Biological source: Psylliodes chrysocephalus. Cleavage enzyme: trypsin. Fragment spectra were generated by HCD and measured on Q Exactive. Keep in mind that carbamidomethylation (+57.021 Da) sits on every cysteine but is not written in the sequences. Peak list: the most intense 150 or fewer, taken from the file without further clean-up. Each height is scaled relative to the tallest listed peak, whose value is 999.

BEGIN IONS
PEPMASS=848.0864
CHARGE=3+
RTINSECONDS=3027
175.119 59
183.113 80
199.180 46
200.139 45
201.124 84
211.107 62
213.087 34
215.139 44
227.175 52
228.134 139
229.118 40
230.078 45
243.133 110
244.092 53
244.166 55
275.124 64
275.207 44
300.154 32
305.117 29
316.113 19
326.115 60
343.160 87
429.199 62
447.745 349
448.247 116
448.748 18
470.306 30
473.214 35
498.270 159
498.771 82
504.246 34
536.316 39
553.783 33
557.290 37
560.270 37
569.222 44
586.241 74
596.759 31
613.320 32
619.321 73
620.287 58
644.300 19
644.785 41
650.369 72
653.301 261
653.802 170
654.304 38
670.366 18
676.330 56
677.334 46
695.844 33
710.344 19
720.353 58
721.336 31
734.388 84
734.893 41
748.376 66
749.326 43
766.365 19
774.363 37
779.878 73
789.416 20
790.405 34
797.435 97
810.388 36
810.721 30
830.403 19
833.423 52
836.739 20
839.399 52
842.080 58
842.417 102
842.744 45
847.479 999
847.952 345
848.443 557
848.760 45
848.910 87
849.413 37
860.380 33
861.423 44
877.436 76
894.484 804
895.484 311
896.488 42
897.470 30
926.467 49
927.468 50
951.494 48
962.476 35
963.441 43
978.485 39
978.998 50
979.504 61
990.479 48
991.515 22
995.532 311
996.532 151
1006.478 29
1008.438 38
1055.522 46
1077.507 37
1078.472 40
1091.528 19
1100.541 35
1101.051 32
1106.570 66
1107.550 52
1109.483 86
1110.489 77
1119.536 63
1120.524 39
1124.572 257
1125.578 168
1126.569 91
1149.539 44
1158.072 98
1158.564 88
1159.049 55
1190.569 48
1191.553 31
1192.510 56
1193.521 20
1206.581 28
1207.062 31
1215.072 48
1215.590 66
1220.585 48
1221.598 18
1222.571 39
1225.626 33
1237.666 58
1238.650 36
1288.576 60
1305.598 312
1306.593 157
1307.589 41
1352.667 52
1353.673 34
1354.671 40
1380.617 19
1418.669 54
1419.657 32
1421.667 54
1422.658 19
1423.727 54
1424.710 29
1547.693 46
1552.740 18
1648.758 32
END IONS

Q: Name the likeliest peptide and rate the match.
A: LNDNEYKLEADIETPFNNFKK 0.99

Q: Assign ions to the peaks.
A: 275.207 y2, 536.316 y4, 650.369 y5, 797.435 y6, 894.484 y7, 447.745 y7 2+, 995.532 y8, 498.270 y8 2+, 1124.572 y9, 1237.666 y10, 619.321 y10 2+, 1352.667 y11, 1423.727 y12, 1552.740 y13, 833.423 y14 2+, 897.470 y15 2+, 1100.541 y18 2+, 1158.072 y19 2+, 1215.072 y20 2+, 810.388 y20 3+, 228.134 b2, 343.160 b3, 586.241 b5, 990.479 b8, 1119.536 b9, 560.270 b9 2+, 1190.569 b10, 1305.598 b11, 653.301 b11 2+, 1418.669 b12, 1547.693 b13, 774.363 b13 2+, 1648.758 b14, 978.485 y8-NH3, 1106.570 y9-H2O, 1107.550 y9-NH3, 553.783 y9-H2O 2+, 1091.528 y18-H2O 2+, 1149.539 y19-NH3 2+, 1206.581 y20-NH3 2+, 211.107 b2-NH3, 569.222 b5-NH3, 860.380 b7-NH3, 1288.576 b11-NH3, 644.300 b11-H2O 2+, 644.785 b11-NH3 2+, 200.139 a2, 842.080 precursor-H2O 3+, 842.417 precursor-NH3 3+, 201.124 int. DI-CO, 215.139 int. LE-CO, 229.118 int. DI, 230.078 int. ND, 243.133 int. LE, 244.092 int. NE, 300.154 int. ADI, 316.113 int. EAD, 429.199 int. LEAD, 473.214 int. PFNN, 748.376 int. PFNNFK, 448.247 y7 2+ iso1, 448.748 y7 2+ iso2, 498.771 y8 2+ iso1, 653.802 b11 2+ iso1, 654.304 b11 2+ iso2, 810.721 y20 3+ iso1, 842.744 precursor-NH3 3+ iso1, 895.484 y7 iso1, 896.488 y7 iso2, 996.532 y8 iso1, 1101.051 y18 2+ iso1, 1125.578 y9 iso1, 1306.593 b11 iso1, 1307.589 b11 iso2, 1353.673 y11 iso1, 1354.671 y11 iso2